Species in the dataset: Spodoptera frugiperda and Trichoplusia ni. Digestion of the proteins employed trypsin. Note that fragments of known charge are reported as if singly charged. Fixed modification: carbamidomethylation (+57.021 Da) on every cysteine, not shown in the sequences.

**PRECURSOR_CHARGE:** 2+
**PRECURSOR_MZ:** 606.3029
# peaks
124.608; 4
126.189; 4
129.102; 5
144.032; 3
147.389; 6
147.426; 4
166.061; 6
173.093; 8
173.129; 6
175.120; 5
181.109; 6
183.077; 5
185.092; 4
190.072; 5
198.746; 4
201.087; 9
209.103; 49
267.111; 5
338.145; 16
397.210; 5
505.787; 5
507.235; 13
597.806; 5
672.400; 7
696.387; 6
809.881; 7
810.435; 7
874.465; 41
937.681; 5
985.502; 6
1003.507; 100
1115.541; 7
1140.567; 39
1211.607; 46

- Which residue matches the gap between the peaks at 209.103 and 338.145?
  The distance between the peaks is 129.042, which fits the residue mass of glutamate (E), 129.043.

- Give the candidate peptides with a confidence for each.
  {"AHESDLEALAR": 0.95}

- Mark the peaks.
  1003.507 = y_9 | 209.103 = b_2 | 1211.607 = p | 874.465 = y_8 | 1140.567 = y_10 | 338.145 = b_3 | 201.087 = int EA | 173.093 = int EA-CO | 672.400 = y_6 | 985.502 = y_9-H2O | 181.109 = a_2 | 267.111 = int HE | 175.120 = y_1 | 183.077 = int EA-H2O

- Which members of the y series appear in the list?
  y1, y6, y8, y9 and y10.

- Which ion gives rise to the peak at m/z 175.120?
  m/z 175.120 = y_1; the last residue (R), charge 1+.

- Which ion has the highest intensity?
  The ion at m/z 1003.507 is y_9, corresponding to the last 9 residues (ESDLEALAR), charge 1+.